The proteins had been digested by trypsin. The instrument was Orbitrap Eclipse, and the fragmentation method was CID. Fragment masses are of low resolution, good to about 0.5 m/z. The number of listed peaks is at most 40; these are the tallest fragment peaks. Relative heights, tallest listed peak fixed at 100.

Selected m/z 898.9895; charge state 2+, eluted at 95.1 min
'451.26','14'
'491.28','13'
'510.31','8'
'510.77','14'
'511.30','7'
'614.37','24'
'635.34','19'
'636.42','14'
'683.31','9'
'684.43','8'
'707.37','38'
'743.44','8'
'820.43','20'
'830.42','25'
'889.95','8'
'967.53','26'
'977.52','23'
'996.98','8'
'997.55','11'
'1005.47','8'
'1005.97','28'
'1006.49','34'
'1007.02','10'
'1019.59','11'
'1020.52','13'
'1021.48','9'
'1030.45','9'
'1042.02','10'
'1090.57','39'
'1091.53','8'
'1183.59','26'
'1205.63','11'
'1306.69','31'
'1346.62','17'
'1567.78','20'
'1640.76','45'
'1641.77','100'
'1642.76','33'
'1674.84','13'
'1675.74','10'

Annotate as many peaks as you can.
{"y1 +K[TMTpro]": 451.26, "y2 +Y": 614.37, "y3 +E": 743.44, "y4 +S": 830.42, "y5 +F": 977.52, "y6 +L": 1090.57, "y7 +D": 1205.63, "y8 +T": 1306.69, "b1 +[TMTpro]-W": 491.28, "b3 +TD": 707.37, "b4 +L": 820.43, "b5 +F": 967.53, "b7 +SE": 1183.59, "b8 +Y": 1346.62, "precursor-H2O(2+)": 889.95, "y6+i": 1091.53}

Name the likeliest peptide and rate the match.
[TMTpro]-WTDLFSEYK[TMTpro]
Assignment confidence: near certain, 99%
Also possible: nothing close

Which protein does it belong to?
PKS cyclase/dehydratase (KY5_6666c, A0A291QJP1), residues 28 to 36.

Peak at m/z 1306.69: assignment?
The m/z 1306.69 peak is y8, meaning the last 8 residues (TDLFSEYK), charge 1+.